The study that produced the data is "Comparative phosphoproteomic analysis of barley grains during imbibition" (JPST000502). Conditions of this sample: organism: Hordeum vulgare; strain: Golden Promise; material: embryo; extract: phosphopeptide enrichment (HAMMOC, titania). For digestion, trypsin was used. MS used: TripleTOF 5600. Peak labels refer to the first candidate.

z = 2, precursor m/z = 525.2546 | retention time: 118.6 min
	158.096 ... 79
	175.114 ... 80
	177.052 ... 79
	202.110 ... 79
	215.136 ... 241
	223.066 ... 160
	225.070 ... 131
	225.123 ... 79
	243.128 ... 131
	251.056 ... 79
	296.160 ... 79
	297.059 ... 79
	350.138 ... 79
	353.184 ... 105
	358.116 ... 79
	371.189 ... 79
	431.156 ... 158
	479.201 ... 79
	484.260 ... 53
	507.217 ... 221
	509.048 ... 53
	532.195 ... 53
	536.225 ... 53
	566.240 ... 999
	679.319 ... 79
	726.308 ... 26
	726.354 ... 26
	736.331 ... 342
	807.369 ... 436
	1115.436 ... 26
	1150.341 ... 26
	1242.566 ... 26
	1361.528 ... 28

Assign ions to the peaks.
y5 566.240
y8 807.369
y7 736.331
a2 215.136
b2 243.128
b4-H2O 353.184
y1-NH3 158.096
b2-H2O 225.123
b3-H2O 296.160
b4 371.189
y4 479.201
y6 679.319

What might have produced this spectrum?
ELAGISSNCR (prob. 0.99)